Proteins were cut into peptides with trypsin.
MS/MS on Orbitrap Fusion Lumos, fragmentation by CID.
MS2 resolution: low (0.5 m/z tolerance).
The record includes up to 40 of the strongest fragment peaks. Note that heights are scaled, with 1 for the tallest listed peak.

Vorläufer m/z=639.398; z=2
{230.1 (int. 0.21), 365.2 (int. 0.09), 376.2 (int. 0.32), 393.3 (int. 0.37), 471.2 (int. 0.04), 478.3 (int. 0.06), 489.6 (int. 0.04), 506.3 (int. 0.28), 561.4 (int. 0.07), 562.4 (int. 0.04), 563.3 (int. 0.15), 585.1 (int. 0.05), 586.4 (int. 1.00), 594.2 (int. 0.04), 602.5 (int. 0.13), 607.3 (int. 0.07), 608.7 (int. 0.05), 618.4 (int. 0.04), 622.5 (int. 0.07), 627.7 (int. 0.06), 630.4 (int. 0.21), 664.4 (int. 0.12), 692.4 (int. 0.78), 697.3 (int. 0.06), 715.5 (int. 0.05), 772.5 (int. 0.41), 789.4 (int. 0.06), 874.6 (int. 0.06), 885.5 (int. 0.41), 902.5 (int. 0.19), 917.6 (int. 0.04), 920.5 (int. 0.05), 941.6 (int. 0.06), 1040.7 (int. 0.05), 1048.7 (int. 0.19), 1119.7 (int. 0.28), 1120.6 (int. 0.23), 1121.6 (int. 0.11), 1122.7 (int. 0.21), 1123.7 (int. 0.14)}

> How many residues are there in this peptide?
7 residues in total.

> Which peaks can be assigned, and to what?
{"y1": 376.2, "y3": 586.4, "y4": 715.5, "y5": 772.5, "y6": 885.5, "b1": 393.3, "b2": 506.3, "b3": 563.3, "b4": 692.4, "b5": 789.4, "b6": 902.5, "y4-H2O": 697.3, "a1": 365.2, "a2": 478.3, "a4": 664.4, "a6": 874.6, "precursor-H2O 2+": 630.4}

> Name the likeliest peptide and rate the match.
[+229.1629]-YLGEPIK[+229.1629] 99%

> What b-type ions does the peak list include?
b1, b2, b3, b4, b5 and b6.

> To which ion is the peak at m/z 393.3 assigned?
m/z 393.3 = b1; the first residue (Y), charge 1+.